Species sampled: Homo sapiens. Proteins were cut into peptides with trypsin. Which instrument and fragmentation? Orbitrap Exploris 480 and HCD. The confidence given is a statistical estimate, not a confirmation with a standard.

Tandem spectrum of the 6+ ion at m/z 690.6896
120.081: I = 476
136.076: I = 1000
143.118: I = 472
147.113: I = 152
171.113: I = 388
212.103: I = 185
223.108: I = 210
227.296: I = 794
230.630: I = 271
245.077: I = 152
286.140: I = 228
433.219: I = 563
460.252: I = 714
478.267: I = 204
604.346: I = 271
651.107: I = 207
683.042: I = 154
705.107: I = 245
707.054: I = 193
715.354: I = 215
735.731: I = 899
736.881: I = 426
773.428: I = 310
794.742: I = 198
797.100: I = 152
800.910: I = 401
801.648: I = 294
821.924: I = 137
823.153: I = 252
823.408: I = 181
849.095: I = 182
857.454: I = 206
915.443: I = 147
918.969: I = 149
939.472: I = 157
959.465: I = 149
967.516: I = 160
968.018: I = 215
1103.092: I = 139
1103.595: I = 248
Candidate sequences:
1. VADALTNAVAHVDDM[+15.9949]PNALSALSDLHAHK[+58.0055]LRVDPVNFK (25%)
2. VADALTNAVAHVDDMP[+15.9949]NALSALSDLHAHK[+58.0055]LRVDPVNFK (5%)
These differ only in where the modification sits.
Explained peaks for the first candidate:
120.081: I = 476 "F immonium"
136.076: I = 1000 "?"
143.118: I = 472 "a2"
147.113: I = 152 "y1"
171.113: I = 388 "b2"
212.103: I = 185 "?"
223.108: I = 210 "?"
227.296: I = 794 "?"
230.630: I = 271 "?"
245.077: I = 152 "?"
286.140: I = 228 "b3"
433.219: I = 563 "?"
460.252: I = 714 "?"
478.267: I = 204 "?"
604.346: I = 271 "y5"
651.107: I = 207 "?"
683.042: I = 154 "y17^3"
705.107: I = 245 "?"
707.054: I = 193 "?"
715.354: I = 215 "?"
735.731: I = 899 "y19^3"
736.881: I = 426 "?"
773.428: I = 310 "y20^3"
794.742: I = 198 "?"
797.100: I = 152 "y21^3"
800.910: I = 401 "?"
801.648: I = 294 "?"
821.924: I = 137 "?"
823.153: I = 252 "?"
823.408: I = 181 "?"
849.095: I = 182 "?"
857.454: I = 206 "?"
915.443: I = 147 "?"
918.969: I = 149 "?"
939.472: I = 157 "?"
959.465: I = 149 "?"
967.516: I = 160 "y16^2"
968.018: I = 215 "y16^2 iso1"
1103.092: I = 139 "y19^2"
1103.595: I = 248 "y19^2 iso1"